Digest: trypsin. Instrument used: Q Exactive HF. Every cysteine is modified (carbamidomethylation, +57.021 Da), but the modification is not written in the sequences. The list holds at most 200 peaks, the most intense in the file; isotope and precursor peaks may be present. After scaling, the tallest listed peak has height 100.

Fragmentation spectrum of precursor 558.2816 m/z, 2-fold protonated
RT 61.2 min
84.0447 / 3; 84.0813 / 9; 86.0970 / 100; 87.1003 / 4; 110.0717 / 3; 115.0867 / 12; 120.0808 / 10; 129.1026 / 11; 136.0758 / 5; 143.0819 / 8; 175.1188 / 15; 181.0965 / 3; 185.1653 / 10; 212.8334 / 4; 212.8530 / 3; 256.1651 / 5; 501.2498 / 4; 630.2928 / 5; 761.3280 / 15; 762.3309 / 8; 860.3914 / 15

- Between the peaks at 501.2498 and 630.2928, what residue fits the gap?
  For a gap of 129.0430, the match is glutamate (E), with residue mass 129.0426.

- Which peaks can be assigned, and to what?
  y1 +R 175.1188, y3 +YY 501.2498, y4 +E 630.2928, y5 +M 761.3280, y6 +V 860.3914, b2 +AA 143.0819, b3 +I 256.1651, a2 115.0867, E-H2O immonium 84.0447, L/I immonium 86.0970, Y immonium 136.0758, L/I immonium iso1 87.1003, y5 iso1 762.3309

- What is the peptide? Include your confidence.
  AAIVMEYYR [high, 99%]

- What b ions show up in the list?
  b2 and b3.

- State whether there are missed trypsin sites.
  No.